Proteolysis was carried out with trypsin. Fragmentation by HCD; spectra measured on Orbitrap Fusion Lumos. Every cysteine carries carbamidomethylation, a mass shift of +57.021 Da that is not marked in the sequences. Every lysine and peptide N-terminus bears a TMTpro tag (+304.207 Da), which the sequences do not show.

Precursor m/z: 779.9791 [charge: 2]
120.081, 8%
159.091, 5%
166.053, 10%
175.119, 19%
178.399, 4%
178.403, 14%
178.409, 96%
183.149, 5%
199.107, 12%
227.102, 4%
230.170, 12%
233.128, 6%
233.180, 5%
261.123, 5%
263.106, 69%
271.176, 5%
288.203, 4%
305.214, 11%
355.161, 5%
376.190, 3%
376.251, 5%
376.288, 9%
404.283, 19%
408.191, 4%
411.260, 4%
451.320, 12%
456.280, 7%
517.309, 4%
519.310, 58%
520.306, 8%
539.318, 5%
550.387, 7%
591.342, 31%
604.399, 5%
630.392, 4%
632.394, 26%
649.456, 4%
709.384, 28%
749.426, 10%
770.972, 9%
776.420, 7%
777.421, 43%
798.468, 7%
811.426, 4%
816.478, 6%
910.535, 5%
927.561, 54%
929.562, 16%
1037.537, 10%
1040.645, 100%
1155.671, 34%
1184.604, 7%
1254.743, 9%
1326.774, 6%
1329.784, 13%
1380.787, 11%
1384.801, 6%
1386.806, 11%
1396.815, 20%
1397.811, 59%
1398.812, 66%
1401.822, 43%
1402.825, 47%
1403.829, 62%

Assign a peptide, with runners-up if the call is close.
VDIPSLIQTIR
Confidence: 99%

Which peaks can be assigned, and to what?
* 175.119 = y1
* 271.176 = y2-NH3
* 288.203 = y2
* 305.214 = cleaved tag
* 376.288 = a1
* 404.283 = b1
* 411.260 = int. IPSL
* 456.280 = int. LIQT
* 517.309 = y4
* 519.310 = b2
* 539.318 = int. PSLIQ
* 604.399 = a3
* 630.392 = y5
* 632.394 = b3
* 770.972 = precursor-H2O^2
* 798.468 = b5-H2O
* 816.478 = b5
* 910.535 = y8-NH3
* 927.561 = y8
* 929.562 = b6
* 1040.645 = y9
* 1155.671 = y10